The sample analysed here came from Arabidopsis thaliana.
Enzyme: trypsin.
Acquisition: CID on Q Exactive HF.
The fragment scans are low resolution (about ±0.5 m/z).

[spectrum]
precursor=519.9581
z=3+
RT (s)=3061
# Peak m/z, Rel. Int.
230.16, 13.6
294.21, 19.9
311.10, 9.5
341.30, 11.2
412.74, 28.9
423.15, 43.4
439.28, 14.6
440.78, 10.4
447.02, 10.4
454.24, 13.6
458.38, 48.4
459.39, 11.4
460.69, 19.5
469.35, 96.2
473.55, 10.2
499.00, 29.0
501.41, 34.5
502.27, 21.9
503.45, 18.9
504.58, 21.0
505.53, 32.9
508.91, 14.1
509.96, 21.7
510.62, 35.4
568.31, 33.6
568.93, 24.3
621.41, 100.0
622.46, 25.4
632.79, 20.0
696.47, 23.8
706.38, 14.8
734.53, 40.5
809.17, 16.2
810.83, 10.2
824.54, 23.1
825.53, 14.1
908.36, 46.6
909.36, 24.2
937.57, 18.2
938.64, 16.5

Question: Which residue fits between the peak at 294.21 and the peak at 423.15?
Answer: The gap comes to 128.94. The residue that fits is glutamate (E), residue mass 129.04.

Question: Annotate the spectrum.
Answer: y2 +M(+15.99)K 294.21; y3 +E 423.15; y5 +VV 621.41; y6 +L 734.53; b3 +KPD 341.30; b4 +I 454.24; b6 +LE 696.47; b7 +Q 824.54; b7²⁺ 412.74; b8 +L 937.57; b8²⁺ 469.35; b10²⁺ +VV 568.31; b11²⁺ +E 632.79; b9-H2O²⁺ 509.96; b12²⁺ or y12-H2O²⁺ 706.38; y5+i 622.46; b7+i 825.53

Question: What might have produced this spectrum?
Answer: KPDILEQLVVEM(+15.99)K
Probability correct: 99%

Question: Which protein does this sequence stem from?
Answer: N-terminal acetyltransferase A complex auxiliary subunit NAA15 (NAA15, Q8VZM1), residues 346 to 358; number of other genes with the same peptide: 2.

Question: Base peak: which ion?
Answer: At m/z 621.41 the ion is y5, which denotes the last 5 residues (VVEMK), charge 1+.

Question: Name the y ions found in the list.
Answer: y2, y3, y5 and y6.

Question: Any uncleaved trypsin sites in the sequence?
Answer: No site was missed.